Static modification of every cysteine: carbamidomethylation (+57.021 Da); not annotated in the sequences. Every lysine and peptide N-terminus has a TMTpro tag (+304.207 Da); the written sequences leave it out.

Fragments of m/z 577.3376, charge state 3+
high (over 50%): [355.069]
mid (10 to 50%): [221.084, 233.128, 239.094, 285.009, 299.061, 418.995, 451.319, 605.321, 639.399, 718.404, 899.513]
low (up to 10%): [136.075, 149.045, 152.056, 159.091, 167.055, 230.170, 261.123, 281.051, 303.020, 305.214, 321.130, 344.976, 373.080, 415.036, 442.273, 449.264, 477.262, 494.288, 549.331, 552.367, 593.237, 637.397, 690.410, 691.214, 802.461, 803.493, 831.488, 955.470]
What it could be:
* GDQLIPYSTK (99%)
Theoretical neutral mass: 1728.9907 Da | Precursor mass error: +0.1 ppm | Bond coverage: 8 of 9 | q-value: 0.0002 | Source protein: Transmembrane protein 43 (Tmem43, Q9DBS1) | Observed mass: 1728.991 Da | Order not fixed by the main ion series: G1-D2
Fragment annotation:
b4	718.40
b3	605.32
y1	451.32
y5	899.51
y3	639.40
b2	477.26
a4	690.41
b5	831.49
y2	552.37
y4	802.46
a2	449.26
whole tag	305.21
imm Y	136.08
a5	803.49

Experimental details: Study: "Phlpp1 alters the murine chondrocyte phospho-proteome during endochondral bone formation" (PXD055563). Organism(s): Mus musculus. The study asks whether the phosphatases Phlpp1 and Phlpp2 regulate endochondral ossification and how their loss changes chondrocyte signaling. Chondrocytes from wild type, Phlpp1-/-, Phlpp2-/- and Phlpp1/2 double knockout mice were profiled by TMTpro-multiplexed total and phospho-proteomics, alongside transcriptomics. Sample conditions: material: chondrocytes; extract: phosphopeptide enriched (Fe-NTA); fraction: 08. Protease for the digest: trypsin. Data acquired on Orbitrap Fusion Lumos.